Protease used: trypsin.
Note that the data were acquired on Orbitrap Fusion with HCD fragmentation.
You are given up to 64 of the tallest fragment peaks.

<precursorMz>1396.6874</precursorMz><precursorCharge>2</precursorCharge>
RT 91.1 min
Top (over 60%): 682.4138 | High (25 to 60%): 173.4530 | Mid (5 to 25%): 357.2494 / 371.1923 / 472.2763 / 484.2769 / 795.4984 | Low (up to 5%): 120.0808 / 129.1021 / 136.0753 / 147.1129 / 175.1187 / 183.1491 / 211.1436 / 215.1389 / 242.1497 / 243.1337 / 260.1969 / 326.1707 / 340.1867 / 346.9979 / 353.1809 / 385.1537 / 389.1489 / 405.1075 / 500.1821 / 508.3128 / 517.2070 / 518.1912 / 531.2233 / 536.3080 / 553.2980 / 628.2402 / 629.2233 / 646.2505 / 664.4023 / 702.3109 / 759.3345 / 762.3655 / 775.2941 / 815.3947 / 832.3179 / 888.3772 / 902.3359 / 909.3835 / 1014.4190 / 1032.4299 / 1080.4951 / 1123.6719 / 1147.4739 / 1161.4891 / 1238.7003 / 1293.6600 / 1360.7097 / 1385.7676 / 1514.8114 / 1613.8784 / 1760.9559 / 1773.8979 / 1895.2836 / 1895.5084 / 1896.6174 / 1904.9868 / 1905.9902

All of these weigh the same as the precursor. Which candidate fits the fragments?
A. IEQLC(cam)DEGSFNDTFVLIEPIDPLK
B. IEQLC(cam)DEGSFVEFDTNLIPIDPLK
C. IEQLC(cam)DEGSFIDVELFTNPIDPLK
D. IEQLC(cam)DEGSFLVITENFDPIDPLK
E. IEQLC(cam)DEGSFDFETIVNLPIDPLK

Best fit: B
Count of matched b and y ions: 14 for A, 19 for B, 15 for C, 14 for D and 15 for E.

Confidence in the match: confident
Interpreted peaks:
147.1129 → y1
260.1969 → y2
357.2494 → y3
472.2763 → y4
682.4138 → y6
795.4984 → y7
1123.6719 → y10
1238.7003 → y11
1385.7676 → y12
1514.8114 → y13
1613.8784 → y14
1760.9559 → y15
1904.9868 → y17
243.1337 → b2
371.1923 → b3
484.2769 → b4
759.3345 → b6
888.3772 → b7
1032.4299 → b9
129.1021 → y1-H2O
664.4023 → y6-H2O
353.1809 → b3-H2O
1014.4190 → b9-H2O
1161.4891 → b10-H2O
215.1389 → a2
183.1491 → IP-CO internal
211.1436 → IP internal
242.1497 → QL internal
326.1707 → PID internal
389.1489 → LC(cam)D internal
405.1075 → C(cam)DE internal
517.2070 → QLC(cam)D internal
518.1912 → LC(cam)DE internal
531.2233 → EQLC(cam) internal
536.3080 → PIDPL internal
120.0808 → F immonium
1905.9902 → y17 13C